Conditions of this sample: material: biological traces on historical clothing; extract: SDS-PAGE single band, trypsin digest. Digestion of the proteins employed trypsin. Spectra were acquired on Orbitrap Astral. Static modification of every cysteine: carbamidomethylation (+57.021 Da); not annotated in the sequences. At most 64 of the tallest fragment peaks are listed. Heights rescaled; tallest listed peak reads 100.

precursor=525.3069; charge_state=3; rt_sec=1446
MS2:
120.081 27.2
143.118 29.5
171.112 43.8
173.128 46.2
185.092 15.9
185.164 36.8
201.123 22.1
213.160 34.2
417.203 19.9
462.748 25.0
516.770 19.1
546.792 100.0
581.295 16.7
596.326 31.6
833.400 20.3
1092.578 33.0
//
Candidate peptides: {"VAVLVPAHDEAAIIR": 0.90}
Modifications: none
Elemental formula: C71H120N20O20
Error: +0.1 ppm
Explained intensity: 64%
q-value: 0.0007
Precursor neutral mass: 1572.899 Da
Order not fixed by the main ion series: V1-A2, V3-L4, P6-A7, H8-R15
Fragment annotation: 143.118 a2, 171.112 b2, 185.164 int. VL-CO, 213.160 int. VL, 462.748 y8²⁺, 546.792 y10²⁺, 596.326 y11²⁺, 1092.578 y10